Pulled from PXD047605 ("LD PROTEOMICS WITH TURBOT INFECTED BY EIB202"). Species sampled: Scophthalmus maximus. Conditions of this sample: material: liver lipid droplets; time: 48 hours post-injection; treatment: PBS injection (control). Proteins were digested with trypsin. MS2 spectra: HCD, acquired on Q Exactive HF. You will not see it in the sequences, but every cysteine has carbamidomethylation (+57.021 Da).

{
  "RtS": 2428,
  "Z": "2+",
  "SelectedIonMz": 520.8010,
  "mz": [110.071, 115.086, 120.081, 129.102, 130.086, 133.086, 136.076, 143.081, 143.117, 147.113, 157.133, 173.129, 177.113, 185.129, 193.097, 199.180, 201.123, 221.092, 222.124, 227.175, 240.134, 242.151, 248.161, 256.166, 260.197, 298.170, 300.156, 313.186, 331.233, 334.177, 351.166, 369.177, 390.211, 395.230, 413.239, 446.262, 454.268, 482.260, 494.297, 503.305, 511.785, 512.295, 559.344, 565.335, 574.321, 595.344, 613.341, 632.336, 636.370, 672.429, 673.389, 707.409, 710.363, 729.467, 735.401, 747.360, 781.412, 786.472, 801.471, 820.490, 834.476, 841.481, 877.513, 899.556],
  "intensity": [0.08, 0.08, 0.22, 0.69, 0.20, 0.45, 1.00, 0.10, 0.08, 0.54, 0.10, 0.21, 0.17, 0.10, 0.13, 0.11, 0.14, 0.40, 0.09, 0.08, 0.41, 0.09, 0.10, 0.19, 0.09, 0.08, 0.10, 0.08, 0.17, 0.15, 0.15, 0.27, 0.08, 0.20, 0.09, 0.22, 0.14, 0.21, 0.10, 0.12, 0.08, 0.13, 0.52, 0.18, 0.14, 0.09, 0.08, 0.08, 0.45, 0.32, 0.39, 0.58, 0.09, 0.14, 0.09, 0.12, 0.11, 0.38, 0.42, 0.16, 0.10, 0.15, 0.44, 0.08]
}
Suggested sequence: [-17.0265]-QKEILDAIK 99%
Modifications: cyclisation to pyroglutamate on the N-terminus
Error: -3.8 ppm
Bonds covered: 7 of 8
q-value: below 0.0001
Stretches of unproven order: Q1-K2
Peak assignments: 147.113 (y1); 260.197 (y2); 331.233 (y3); 446.262 (y4); 559.344 (y5); 672.429 (y6); 801.471 (y7); 240.134 (b2); 369.177 (b3); 482.260 (b4); 595.344 (b5); 781.412 (b7); 129.102 (y1-H2O); 130.086 (y1-NH3); 222.124 (b2-H2O); 351.166 (b3-H2O); 454.268 (a4); 300.156 (internal-LDA); 413.239 (internal-ILDA)
Likely interfering peptide: AAILVELANK/2 at m/z 521.32, with 143.081 (b2); 256.166 (b3); 574.321 (y5); 673.389 (y6); 786.472 (y7); 899.556 (y8)